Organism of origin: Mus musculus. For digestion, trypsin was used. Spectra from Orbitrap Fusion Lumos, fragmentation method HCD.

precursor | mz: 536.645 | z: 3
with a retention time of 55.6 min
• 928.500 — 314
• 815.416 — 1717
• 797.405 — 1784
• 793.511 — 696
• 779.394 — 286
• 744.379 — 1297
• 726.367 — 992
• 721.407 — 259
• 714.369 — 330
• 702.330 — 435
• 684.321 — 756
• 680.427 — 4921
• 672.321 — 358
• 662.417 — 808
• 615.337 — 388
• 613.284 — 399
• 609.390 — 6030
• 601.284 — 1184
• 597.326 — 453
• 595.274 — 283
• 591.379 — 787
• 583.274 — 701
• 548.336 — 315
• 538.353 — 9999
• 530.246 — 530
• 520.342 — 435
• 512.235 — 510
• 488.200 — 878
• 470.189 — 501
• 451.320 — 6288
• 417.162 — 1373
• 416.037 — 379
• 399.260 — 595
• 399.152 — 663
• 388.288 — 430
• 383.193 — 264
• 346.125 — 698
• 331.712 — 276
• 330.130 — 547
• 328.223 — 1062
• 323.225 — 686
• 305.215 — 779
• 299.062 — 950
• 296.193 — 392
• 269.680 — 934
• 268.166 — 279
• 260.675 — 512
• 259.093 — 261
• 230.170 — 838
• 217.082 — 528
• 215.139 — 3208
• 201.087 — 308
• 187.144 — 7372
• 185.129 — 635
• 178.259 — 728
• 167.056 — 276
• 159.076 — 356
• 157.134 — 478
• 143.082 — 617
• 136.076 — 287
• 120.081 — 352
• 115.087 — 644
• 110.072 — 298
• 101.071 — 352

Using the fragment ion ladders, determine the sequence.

The precursor appears at m/z 536.645 with charge 3+; its neutral mass is 1606.913 Da.

The y ladder begins at 19.018 (water plus a proton) and is read from the C-terminus:
y1 451.320: +432.302 = K(+304.21)
y2 538.353: +87.033 = S
y3 609.390: +71.037 = A
y4 680.427: +71.037 = A
y5 793.511: +113.084 = L/I
Delta mass, final y ion to intact peptide (MH+): 814.41 = an unresolved gap

From a start of one proton (1.007), the b ions read from the N-terminal end:
b2 215.139: +214.132 = possibly L/I + T
b3 328.223: +113.084 = L/I
b4 399.260: +71.037 = A
b6 615.337: +216.077 = possibly D + T, or E + S
b7 744.379: +129.042 = E
b8 815.416: +71.037 = A
b9 928.500: +113.084 = L/I

These singly charged ions give only part of the sequence: [gap 214.132]LA[gap 216.077]EALAASK[TMTpro]. L is written for L/I.

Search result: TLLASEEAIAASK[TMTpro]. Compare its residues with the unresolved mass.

TL weighs 214.132, for the gap of 214.132.
SE weighs 216.075, for the gap of 216.077.
Its calculated mass is 1606.910 Da, and the precursor gives 1606.913.

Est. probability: 0.99
Peak labels:
y2 538.353
a2 187.144
y1 451.320
y3 609.390
y4 680.427
b2 215.139
b8-H2O 797.405
b8 815.416
ASEE internal 417.162
b7 744.379
b3 328.223
b7-H2O 726.367
y2++ 269.680
y4-H2O 662.417
y3-H2O 591.379
cleaved tag 305.215
SEE internal 346.125
y5 793.511
AA-CO internal 115.087
LA internal 185.129
AA internal 143.082
b4 399.260
EEA internal 330.130
SE internal 217.082
y2-H2O++ 260.675
LA-CO internal 157.134
b6-H2O 597.326
y2-H2O 520.342
y3-H2O++ 296.193
b6 615.337
AS internal 159.076
b9 928.500
EA internal 201.087
y4-H2O++ 331.712
EE internal 259.093